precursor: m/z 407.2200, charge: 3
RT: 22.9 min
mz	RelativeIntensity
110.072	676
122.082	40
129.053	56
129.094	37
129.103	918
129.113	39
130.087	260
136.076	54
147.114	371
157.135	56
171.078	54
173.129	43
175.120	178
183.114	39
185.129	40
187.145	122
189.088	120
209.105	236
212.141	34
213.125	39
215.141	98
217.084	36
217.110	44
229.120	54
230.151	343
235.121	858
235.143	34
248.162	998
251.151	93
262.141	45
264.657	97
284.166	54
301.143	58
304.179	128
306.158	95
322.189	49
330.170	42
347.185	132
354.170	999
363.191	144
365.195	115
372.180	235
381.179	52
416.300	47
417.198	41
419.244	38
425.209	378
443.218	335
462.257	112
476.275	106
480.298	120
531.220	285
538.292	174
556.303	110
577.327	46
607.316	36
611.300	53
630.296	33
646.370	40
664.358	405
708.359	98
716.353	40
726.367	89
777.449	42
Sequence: HPHALSTLDTK [99%]
PTMs: none | Chemical formula: C53H86N16O17 | Monoisotopic mass: 1218.6357 Da | Precursor mass error: +2.0 ppm | Backbone bonds with an ion: 9 of 10 | Protein's organism: Homo sapiens | Neutral mass: 1218.638 Da
Fragment assignments: {"354.170": "b3-H2O", "248.162": "y2", "129.103": "y1-H2O", "235.121": "b2", "110.072": "immonium H", "664.358": "y6", "425.209": "b4-H2O", "147.114": "y1", "230.151": "y2-H2O", "443.218": "b4", "130.087": "y1-NH3", "209.105": "HA internal", "372.180": "b3", "538.292": "b5-H2O", "363.191": "y3", "187.145": "TL-CO internal", "189.088": "ST internal", "556.303": "b5", "476.275": "y4", "215.141": "TL internal", "306.158": "PHA internal", "726.367": "b7-H2O", "157.135": "AL-CO internal", "229.120": "LD internal", "171.078": "ST-H2O internal", "322.189": "HAL internal", "577.327": "y5", "217.110": "b2-H2O", "330.170": "TLD internal", "417.198": "STLD internal", "185.129": "AL internal", "419.244": "PHAL internal", "217.084": "DT internal"}

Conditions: Sampled organism(s): Homo sapiens. Precursors were fragmented using HCD.